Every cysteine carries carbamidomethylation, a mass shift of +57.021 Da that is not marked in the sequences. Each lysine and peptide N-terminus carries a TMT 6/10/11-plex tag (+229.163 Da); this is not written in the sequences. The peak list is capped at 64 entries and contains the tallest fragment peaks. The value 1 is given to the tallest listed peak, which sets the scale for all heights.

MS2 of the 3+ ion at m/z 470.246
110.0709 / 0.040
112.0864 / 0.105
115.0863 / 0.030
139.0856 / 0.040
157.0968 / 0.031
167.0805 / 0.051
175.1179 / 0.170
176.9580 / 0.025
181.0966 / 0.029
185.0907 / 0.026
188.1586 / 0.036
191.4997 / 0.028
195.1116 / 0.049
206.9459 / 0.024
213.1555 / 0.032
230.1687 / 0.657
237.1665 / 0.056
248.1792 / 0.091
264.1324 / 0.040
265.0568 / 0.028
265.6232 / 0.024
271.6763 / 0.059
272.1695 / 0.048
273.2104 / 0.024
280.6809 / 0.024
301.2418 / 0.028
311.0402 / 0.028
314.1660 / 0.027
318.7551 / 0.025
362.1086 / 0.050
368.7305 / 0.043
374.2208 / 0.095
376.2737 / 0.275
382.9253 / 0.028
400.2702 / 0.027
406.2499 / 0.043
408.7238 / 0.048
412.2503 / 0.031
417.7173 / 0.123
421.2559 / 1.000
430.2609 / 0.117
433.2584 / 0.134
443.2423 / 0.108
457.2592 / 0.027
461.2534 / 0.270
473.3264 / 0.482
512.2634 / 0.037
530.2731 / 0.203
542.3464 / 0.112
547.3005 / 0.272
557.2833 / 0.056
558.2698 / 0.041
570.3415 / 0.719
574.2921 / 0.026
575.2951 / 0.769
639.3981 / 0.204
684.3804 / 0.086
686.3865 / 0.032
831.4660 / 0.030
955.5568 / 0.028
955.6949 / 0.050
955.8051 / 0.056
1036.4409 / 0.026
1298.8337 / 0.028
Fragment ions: {"376.2737": "y1 +K", "473.3264": "y2 +P", "237.1665": "y2(2+)", "417.7173": "y5(2+) +PPS(ph)", "374.2208": "b2 +SG", "461.2534": "b3 +S", "575.2951": "b4 +N", "542.3464": "y3-98", "271.6763": "y3-98(2+)", "639.3981": "y4-98", "368.7305": "y5-98(2+)", "443.2423": "b3-18", "557.2833": "b4-18", "558.2698": "b4-17", "433.2584": "a3", "547.3005": "a4", "362.1086": "PPS(ph) internal", "230.1687": "intact tag"}
Plausible peptides:
- SGSNPPS(ph)PK [99%]
Molecular formula: C52[13C]8H100N13[15N]2O21P | Explained intensity: 50% | Backbone bonds with an ion: 5 of 8 | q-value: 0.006 | From protein: Kinesin motor domain-containing protein (CHLRE_19g750197v5, A0A2K3CNE1) | Location: 1127-1135 | Protein's organism: Chlamydomonas reinhardtii | Measured neutral mass: 1407.716 Da | Residues whose order the peaks leave open: S1-G2, P5-S7

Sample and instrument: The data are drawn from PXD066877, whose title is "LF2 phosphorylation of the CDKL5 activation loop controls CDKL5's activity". The analysed material came from Chlamydomonas reinhardtii. Flagella proteins separated by SDS-PAGE, in-gel trypsin digestion, TMT 6-plex labelling, high-pH reversed-phase fractionation (8 fractions) or Fe-NTA phosphopeptide enrichment; nanoLC C18 on Q Exactive Plus or Orbitrap Fusion. The digestion used trypsin. Fragmented by HCD.